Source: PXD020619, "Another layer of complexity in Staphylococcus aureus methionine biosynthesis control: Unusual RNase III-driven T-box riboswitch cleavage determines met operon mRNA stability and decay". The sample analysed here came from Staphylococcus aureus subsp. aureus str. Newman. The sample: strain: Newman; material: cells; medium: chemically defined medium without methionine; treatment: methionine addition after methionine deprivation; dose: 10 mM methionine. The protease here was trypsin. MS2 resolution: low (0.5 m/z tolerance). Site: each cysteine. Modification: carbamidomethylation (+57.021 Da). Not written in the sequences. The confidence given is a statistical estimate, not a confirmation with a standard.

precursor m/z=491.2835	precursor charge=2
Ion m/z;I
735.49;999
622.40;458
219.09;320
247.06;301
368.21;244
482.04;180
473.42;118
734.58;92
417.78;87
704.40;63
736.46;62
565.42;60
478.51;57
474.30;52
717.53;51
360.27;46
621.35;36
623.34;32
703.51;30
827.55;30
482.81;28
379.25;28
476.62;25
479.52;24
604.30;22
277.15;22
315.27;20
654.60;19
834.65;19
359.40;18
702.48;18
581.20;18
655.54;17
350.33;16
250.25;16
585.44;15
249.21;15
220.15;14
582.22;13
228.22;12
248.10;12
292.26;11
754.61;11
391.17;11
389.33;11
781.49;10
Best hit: FVLGSVSHK(+8.01)
Confidence: confident
Modifications: a heavy SILAC label on K9 | Elemental formula: C39[13C]6H72N10[15N]2O12 | Calculated mass: 980.5535 Da | Mass error: -1.0 ppm | Share of listed intensity explained: 73% | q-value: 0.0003 | Source protein: Universal stress protein family protein (NWMN_1600, A0A0H3K8R0) | Residues: 116-124 | Taxon: Staphylococcus aureus | Neutral mass: 980.552 Da | Order taken from the database: S5-V6
Fragment matches:
219.09 → a2
247.06 → b2
292.26 → y2
360.27 → b3
368.21 → y7(2+)
379.25 → y3
417.78 → y8(2+)
565.42 → y5
604.30 → y6-18
622.40 → y6
623.34 → y6 M+1
717.53 → y7-18
735.49 → y7
736.46 → y7 M+1
827.55 → b8